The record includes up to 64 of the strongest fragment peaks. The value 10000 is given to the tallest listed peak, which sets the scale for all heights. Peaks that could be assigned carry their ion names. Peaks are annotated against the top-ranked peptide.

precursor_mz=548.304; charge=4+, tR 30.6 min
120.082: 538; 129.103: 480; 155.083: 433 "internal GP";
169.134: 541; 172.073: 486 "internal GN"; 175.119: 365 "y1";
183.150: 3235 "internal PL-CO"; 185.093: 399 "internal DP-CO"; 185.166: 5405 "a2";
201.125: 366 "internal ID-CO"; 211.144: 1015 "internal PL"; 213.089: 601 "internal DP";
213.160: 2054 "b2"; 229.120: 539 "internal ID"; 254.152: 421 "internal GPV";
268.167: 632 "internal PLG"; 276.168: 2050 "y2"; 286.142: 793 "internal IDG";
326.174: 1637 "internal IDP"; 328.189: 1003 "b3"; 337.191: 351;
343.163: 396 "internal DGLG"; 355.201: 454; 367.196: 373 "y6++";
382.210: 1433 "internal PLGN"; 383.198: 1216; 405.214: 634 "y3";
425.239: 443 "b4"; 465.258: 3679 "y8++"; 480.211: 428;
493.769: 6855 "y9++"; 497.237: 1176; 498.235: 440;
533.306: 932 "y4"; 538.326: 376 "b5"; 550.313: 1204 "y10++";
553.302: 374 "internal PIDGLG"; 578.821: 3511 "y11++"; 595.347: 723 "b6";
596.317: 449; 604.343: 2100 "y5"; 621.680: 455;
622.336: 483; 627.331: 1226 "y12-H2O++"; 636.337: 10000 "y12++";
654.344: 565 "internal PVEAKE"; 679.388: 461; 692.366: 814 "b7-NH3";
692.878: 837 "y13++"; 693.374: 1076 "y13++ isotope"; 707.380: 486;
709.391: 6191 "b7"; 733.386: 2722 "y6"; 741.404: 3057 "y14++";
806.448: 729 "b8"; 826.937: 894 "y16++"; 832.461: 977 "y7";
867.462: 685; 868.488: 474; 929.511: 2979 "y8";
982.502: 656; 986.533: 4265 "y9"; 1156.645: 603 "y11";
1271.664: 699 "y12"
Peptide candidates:
  VIDPLGNPIDGLGPVEAKETR | 99%
Molecular formula: C96H160N26O32
Calculated monoisotopic mass: 2189.1692 Da
Backbone bonds with an ion: 19 of 20
Protein: ATP synthase subunit alpha (atpA, A0A4P6HP40)
Location: 107-127
Neutral mass: 2189.187 Da

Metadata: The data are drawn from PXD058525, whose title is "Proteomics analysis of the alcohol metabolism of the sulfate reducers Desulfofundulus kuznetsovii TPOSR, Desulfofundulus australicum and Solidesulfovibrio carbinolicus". The peptides result from digestion with trypsin. Which instrument and fragmentation? Orbitrap Exploris 480 and HCD.